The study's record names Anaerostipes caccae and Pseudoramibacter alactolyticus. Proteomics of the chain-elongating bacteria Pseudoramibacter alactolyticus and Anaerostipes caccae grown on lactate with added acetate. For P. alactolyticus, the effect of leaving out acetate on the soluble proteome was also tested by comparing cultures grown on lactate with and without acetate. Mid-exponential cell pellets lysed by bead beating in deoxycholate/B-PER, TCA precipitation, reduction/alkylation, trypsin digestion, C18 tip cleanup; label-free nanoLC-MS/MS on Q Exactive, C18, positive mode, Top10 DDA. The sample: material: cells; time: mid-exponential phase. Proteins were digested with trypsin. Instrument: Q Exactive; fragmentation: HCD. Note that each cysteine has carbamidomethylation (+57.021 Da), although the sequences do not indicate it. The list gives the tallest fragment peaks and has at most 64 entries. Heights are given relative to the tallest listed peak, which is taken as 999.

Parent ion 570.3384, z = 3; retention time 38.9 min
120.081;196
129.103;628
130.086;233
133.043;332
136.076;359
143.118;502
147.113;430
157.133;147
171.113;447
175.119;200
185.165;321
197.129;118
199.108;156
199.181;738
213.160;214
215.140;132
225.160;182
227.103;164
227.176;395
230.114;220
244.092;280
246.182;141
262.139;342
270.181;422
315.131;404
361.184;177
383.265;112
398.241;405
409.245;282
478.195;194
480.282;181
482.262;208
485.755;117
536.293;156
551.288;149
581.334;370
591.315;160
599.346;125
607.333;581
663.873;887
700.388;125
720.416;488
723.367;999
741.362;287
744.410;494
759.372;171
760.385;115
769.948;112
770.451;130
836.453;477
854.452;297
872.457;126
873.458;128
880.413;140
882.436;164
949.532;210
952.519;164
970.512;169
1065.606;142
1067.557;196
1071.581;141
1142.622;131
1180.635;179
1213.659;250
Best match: GLVILAATNRPEVLDK (prob. 99%)
Mods: none
Precursor mass error: +3.0 ppm
Intensity explained: 36%
Interpreted peaks:
  663.873 y12^2
  129.103 y1-18
  607.333 y11^2
  143.118 a2
  720.416 y13^2
  171.113 b2
  147.113 y1
  270.181 b3
  262.139 y2
  1213.659 y11
  130.086 y1-17
  952.519 y8-18
  536.293 y9^2
  1071.581 y9
  1142.622 y10
  770.451 y14^2+i
  700.388 y6
  769.948 y14^2
  383.265 b4
Apparently also in the isolation window: ELKEVCLLDQAYVK, charge 3, m/z 569.97; its peaks: y2 246.182, y3 409.245, y4 480.282, y6 723.367, b6 759.372, y7 836.453, b7 872.457, y8 949.532